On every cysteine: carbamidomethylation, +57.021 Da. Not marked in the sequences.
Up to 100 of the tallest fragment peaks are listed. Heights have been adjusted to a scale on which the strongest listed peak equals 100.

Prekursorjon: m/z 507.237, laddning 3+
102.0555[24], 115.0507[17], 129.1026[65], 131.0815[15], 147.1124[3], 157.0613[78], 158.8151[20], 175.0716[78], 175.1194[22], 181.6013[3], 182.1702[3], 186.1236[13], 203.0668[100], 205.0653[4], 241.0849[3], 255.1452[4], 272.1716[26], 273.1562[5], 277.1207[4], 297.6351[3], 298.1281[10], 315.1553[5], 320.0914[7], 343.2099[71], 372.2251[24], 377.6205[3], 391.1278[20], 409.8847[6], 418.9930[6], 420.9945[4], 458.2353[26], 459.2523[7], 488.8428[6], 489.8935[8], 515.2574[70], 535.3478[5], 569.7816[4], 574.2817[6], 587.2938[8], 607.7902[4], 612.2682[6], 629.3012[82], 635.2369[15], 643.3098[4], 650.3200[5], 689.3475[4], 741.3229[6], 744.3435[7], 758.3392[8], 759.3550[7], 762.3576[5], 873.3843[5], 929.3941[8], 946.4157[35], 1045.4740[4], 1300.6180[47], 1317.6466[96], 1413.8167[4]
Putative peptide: SDSGKVSTENGDAPR (firm)
Modified residues: none | Elemental formula: C59H98N20O27 | Share of listed intensity explained: 70% | Bond coverage: 11 of 14 | Order taken from the database: S1-D2, S3-G4, S7-T8
Interpreted peaks: imm(E) at 102.0555 | a2 at 175.0716 | y1 at 175.1194 | GK internal at 186.1236 | b2 at 203.0668 | y2-NH3 at 255.1452 | y2 at 272.1716 | SGK internal at 273.1562 | y6^2 at 315.1553 | y3 at 343.2099 | SGKV internal at 372.2251 | y4 at 458.2353 | y5 at 515.2574 | b6 at 574.2817 | y11^2 at 587.2938 | y6-NH3 at 612.2682 | y6 at 629.3012 | b7-H2O at 643.3098 | y13-H2O^2 at 650.3200 | y7-NH3 at 741.3229 | b8-H2O at 744.3435 | y7 at 758.3392 | b8 at 762.3576 | b9-H2O at 873.3843 | y9-NH3 at 929.3941 | y9 at 946.4157 | y10 at 1045.4740 | y13-NH3 at 1300.6180 | y13 at 1317.6466

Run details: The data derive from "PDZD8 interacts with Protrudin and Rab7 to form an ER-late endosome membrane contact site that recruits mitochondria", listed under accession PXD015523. Organism: Homo sapiens. The sample: strain: HCT116; material: cells; treatment: DSP crosslinking; extract: immunoprecipitation, on-bead tryptic digest. The proteins underwent trypsin digestion. Which instrument? Q Exactive Plus. Charge deconvolution was applied to those fragments whose charge was readable.